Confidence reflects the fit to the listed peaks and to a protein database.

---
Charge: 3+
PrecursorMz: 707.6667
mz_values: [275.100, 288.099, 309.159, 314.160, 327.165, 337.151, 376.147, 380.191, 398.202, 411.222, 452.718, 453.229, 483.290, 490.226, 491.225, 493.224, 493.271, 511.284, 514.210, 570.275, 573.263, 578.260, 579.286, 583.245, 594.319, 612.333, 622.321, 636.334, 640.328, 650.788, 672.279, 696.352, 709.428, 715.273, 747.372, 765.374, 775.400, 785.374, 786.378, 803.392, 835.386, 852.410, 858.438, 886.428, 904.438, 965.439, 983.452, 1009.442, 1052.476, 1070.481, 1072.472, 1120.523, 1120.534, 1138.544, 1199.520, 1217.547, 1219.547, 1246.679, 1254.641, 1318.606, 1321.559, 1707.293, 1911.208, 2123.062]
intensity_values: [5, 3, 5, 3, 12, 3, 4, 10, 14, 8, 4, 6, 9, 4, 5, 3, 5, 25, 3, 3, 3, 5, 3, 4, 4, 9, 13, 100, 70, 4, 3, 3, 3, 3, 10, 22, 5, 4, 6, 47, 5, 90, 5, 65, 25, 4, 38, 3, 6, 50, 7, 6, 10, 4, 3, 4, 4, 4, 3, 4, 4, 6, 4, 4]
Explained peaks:
* 411.222 = y3
* 636.334 = y5
* 765.374 = y6
* 852.410 = y7
* 983.452 = y8
* 1070.481 = y9
* 1217.547 = y10
* 1318.606 = y11
* 327.165 = b3
* 398.202 = b4
* 511.284 = b5
* 640.328 = b6
* 803.392 = b7
* 904.438 = b8
* 1138.544 = b10
* 747.372 = y6-H2O
* 835.386 = y7-NH3
* 965.439 = y8-H2O
* 1052.476 = y9-H2O
* 650.788 = y11-H2O++
* 309.159 = b3-H2O
* 380.191 = b4-H2O
* 493.271 = b5-H2O
* 622.321 = b6-H2O
* 785.374 = b7-H2O
* 886.428 = b8-H2O
* 1120.534 = b10-H2O
* 483.290 = a5
* 612.333 = a6
* 775.400 = a7
* 490.226 = PQTY internal
Call: PQTALEYTFSMSEPQTYK
Confidence in the match: 99%
Precursor mass error: +0.5 ppm
Bonds covered: 12 of 17
Protein match: Sodium/potassium-transporting ATPase subunit beta-3 (Atp1b3, P97370)
Protein positions: 87-104
Species: Mus musculus
Order not fixed by the main ion series: P1-T3, P14-Q15, T16-K18

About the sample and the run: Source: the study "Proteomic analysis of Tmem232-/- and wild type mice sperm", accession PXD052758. Species: Mus musculus. Recorded for this sample: material: sperm from caudal epididymis; time: 8 weeks old; multiplexed genotypes: Tmem232 knockout and wild type. Digested with trypsin. Recorded on timsTOF Pro. The peak lists were processed by MaxQuant, which moves fragments of known charge to their 1+ m/z.